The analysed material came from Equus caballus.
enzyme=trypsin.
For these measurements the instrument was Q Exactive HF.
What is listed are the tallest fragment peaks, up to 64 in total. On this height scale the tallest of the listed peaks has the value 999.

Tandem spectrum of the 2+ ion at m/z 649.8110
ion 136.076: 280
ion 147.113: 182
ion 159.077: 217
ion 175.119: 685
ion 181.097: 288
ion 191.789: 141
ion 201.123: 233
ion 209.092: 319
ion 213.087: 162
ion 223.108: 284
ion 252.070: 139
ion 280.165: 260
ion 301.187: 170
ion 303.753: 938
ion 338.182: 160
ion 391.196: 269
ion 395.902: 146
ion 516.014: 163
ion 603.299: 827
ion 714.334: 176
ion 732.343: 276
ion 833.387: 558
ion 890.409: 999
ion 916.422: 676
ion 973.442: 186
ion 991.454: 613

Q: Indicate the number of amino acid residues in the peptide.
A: Number of residues: 12.

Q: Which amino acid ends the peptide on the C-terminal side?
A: That is arginine (R).

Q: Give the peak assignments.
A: {"175.12": "y1", "338.18": "y2", "603.30": "y5", "732.34": "y6", "833.39": "y7", "890.41": "y8", "991.45": "y9", "209.09": "b2", "714.33": "y6-H2O", "973.44": "y9-H2O", "391.20": "b4-H2O", "181.10": "a2", "280.17": "a3", "159.08": "internal-TG", "201.12": "internal-VT", "136.08": "immonium Y"}

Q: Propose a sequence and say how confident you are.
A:
  [-17.0265]-QPVTGTEGAHYR (prob. 99%)

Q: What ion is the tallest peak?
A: The peak at m/z 890.409 is the ion y8, which here means the last 8 residues (GTEGAHYR), charge 1+.

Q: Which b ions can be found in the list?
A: b2.